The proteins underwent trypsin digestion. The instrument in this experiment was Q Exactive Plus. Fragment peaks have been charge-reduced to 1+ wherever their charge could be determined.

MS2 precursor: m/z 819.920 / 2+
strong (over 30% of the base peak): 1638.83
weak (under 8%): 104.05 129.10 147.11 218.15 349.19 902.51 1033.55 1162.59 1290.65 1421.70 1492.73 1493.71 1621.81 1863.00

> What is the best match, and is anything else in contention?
{"RLLYNLEMEQMAK": "99%"}

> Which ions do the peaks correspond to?
104.05: imm. M, 129.10: y(1)-H2O, 147.11: y(1), 218.15: y(2), 349.19: y(3), 902.51: b(7), 1033.55: b(8), 1162.59: b(9), 1290.65: b(10), 1421.70: b(11), 1492.73: b(12), 1638.83: precursor

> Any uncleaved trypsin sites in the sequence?
Cleavage was missed after R1, for a total of 1.

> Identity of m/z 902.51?
The m/z 902.51 peak is b(7), meaning the first 7 residues (RLLYNLE), charge 1+.

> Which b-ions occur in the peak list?
b7, b8, b9, b10, b11 and b12.

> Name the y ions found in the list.
y1, y2 and y3.